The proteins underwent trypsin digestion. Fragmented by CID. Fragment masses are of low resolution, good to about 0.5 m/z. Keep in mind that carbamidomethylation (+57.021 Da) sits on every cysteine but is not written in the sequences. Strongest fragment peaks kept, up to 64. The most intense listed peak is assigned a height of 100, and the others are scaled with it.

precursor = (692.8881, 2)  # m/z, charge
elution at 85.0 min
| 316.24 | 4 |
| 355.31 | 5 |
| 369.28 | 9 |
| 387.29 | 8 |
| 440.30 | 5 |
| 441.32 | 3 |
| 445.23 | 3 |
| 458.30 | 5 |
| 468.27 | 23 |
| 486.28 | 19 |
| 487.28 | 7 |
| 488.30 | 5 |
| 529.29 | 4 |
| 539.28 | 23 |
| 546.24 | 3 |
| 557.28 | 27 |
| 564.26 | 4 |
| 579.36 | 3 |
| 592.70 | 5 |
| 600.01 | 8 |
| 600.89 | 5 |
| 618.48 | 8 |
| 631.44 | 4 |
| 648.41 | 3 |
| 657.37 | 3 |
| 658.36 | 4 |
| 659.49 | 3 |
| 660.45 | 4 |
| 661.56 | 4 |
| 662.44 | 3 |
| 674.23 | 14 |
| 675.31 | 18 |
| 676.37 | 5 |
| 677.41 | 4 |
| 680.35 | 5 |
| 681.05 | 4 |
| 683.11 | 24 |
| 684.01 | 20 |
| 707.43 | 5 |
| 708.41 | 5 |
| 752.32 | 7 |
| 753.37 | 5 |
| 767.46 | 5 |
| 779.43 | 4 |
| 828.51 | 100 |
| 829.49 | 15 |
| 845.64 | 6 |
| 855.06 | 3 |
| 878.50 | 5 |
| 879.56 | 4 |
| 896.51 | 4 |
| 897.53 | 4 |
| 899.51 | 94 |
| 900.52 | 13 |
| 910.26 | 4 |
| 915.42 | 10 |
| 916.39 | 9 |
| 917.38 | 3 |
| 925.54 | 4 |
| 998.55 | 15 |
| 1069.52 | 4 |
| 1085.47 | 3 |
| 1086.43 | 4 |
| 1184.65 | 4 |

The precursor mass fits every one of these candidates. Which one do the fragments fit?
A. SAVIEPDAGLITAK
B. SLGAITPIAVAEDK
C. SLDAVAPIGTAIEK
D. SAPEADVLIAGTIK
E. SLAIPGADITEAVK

Answer: C
Matching b and y ions: 1 for A, 5 for B, 13 for C, 1 for D and 5 for E.

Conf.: 99%
Marked peaks: b3 (316.24), b4-H2O (369.28), b4 (387.29), a5 (458.30), b5-H2O (468.27), b5 (486.28), b5 13C (487.28), a6 (529.29), b6-H2O (539.28), b6 (557.28), y6 (618.48), b8 (767.46), y8 (828.51), y8 13C (829.49), a10 (897.53), y9 (899.51), y9 13C (900.52), b10 (925.54), y10 (998.55), y12 (1184.65)